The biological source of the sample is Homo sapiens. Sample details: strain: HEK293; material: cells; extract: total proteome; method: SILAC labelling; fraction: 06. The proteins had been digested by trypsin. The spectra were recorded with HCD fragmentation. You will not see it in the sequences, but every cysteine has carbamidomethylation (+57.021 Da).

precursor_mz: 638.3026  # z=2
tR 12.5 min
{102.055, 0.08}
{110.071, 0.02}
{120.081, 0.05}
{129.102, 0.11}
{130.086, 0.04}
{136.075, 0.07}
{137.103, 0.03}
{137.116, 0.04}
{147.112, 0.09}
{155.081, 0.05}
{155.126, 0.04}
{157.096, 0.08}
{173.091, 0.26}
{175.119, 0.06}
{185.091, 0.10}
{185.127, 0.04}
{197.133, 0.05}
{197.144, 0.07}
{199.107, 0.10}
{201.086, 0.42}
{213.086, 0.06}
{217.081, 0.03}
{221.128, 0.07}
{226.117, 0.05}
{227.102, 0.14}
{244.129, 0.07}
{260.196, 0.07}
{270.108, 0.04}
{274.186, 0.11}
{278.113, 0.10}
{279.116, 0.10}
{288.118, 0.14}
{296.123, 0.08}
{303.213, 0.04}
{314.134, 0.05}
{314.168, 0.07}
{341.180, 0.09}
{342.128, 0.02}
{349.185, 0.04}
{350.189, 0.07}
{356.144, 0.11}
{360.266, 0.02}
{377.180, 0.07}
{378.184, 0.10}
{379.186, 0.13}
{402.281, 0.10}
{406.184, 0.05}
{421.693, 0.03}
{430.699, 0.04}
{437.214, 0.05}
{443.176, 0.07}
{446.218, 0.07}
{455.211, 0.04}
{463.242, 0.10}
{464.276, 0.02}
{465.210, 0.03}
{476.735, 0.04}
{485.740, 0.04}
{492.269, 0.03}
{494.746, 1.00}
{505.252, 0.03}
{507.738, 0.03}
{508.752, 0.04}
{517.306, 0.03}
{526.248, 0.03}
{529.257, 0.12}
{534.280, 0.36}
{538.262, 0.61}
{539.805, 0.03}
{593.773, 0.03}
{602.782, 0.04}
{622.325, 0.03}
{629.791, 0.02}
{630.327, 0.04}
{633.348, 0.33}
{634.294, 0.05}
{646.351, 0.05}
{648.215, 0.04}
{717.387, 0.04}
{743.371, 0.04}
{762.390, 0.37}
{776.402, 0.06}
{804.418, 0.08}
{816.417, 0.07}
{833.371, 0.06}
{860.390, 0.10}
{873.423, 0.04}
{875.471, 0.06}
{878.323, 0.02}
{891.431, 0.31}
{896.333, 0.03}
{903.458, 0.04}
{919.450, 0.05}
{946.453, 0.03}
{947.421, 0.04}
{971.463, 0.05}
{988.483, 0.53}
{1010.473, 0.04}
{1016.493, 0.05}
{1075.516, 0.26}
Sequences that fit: {"AESPEEVACRK": "99%"}
Modified residues: only the fixed ones; Monoisotopic mass: 1274.5925 Da; Source protein: E3 ubiquitin-protein ligase HUWE1 (HUWE1, Q7Z6Z7); Position in protein: 1393-1403; Neutral mass: 1274.591 Da; Order not fixed by the main ion series: none
Identified fragments: 102.055 -> immonium E, 129.102 -> y1-H2O, 130.086 -> y1-NH3, 147.112 -> y1, 157.096 -> int SP-CO, 173.091 -> a2, 185.091 -> int SP, 199.107 -> int PE-CO, 201.086 -> b2, 217.081 -> int ES, 227.102 -> int PE, 270.108 -> b3-H2O, 288.118 -> b3, 296.123 -> int ESP-H2O, 303.213 -> y2, 314.134 -> int ESP, 356.144 -> int PEE, 437.214 -> y7-H2O++, 443.176 -> int ESPE, 446.218 -> y7++, 455.211 -> int PEEV, 463.242 -> y3, 485.740 -> y8-H2O++, 494.746 -> y8++, 526.248 -> int PEEVA, 529.257 -> y9-H2O++, 534.280 -> y4, 538.262 -> y9++, 593.773 -> y10-H2O++, 602.782 -> y10++, 629.791 -> precursor-NH3++, 633.348 -> y5, 762.390 -> y6, 873.423 -> y7-H2O, 891.431 -> y7, 971.463 -> y8-NH3, 988.483 -> y8, 1075.516 -> y9